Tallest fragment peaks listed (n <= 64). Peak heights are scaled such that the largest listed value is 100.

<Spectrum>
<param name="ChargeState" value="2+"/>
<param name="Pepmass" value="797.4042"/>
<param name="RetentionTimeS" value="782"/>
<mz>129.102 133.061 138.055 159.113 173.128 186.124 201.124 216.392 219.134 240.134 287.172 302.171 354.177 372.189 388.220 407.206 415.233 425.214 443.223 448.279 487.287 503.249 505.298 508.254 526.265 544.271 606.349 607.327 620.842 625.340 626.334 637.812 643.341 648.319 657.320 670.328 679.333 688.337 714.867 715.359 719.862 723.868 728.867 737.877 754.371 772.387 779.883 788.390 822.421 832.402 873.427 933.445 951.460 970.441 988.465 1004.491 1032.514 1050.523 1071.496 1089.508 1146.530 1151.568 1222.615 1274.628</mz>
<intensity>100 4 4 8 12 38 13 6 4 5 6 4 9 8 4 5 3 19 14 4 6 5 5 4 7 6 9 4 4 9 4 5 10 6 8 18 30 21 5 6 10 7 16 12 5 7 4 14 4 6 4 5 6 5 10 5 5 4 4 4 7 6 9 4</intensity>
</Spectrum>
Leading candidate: EGGKATVETDTGKTVT
Reliability: firm, 99%
Mods: none
Backbone bonds with an ion: 12 of 15
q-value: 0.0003
Residues whose order the peaks leave open: E1-K4
Peak assignments:
- 219.134: y2
- 448.279: y4
- 505.298: y5
- 606.349: y6
- 822.421: y8
- 951.460: y9
- 1050.523: y10
- 1151.568: y11
- 1222.615: y12
- 372.189: b4
- 443.223: b5
- 544.271: b6
- 643.341: b7
- 772.387: b8
- 873.427: b9
- 988.465: b10
- 1089.508: b11
- 1146.530: b12
- 1274.628: b13
- 637.812: b13²⁺
- 688.337: b14²⁺
- 737.877: b15²⁺
- 201.124: y2-H2O
- 302.171: y3-H2O
- 487.287: y5-H2O
- 933.445: y9-H2O
- 1032.514: y10-H2O
- 723.868: y15-H2O²⁺
- 354.177: b4-H2O
- 425.214: b5-H2O
- 526.265: b6-H2O
- 625.340: b7-H2O
- 754.371: b8-H2O
- 970.441: b10-H2O
- 1071.496: b11-H2O
- 679.333: b14-H2O²⁺
- 728.867: b15-H2O²⁺
- 415.233: a5
- 788.390: prec-H2O²⁺
- 186.124: GK internal
- 287.172: TGK internal
- 388.220: TGKT internal

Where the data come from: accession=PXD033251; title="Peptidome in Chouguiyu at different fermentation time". Species: Siniperca chuatsi. The study profiles the peptidome of Chouguiyu, a traditional fermented mandarin fish, after 0, 4 and 8 days of fermentation, with three samples per time point. It aims to identify ACE inhibitory peptides, their precursor proteins, and the microbes whose proteases may form them. Experimental condition: material: fermented fish (Chouguiyu); treatment: spontaneous fermentation; time: 8 days fermentation; extract: peptide extract (0.01 M HCl, ethanol deproteinised). Digestion enzyme: none used. Recorded with HCD fragmentation (instrument: Q Exactive HF).